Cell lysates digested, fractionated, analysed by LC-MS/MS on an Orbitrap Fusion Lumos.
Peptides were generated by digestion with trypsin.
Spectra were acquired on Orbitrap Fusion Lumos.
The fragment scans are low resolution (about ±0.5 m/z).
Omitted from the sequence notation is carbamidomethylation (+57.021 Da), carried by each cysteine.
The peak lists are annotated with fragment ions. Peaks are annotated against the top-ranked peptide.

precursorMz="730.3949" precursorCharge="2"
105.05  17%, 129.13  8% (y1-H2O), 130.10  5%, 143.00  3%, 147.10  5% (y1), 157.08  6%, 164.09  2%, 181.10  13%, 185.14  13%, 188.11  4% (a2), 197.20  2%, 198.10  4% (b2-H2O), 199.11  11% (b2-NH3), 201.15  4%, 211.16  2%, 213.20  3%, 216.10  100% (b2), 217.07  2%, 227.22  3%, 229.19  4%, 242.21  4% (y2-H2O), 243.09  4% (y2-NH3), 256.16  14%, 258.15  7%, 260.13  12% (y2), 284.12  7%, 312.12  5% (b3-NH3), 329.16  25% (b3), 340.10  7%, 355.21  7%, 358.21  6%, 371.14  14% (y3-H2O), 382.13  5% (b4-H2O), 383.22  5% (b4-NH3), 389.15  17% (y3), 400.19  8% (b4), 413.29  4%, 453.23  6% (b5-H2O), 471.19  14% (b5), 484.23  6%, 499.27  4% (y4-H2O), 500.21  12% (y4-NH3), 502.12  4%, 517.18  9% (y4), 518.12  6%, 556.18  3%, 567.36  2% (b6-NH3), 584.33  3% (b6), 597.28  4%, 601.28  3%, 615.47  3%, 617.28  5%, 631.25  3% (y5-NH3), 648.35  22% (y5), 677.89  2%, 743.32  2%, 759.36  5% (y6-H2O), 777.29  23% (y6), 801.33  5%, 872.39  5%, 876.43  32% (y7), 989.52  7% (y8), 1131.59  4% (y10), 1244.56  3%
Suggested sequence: SQIAAIVEMQELK, 99%
Modifications: none | Monoisotopic mass: 1458.7752 Da | Share of listed intensity explained: 67% | Bond coverage: 11 of 12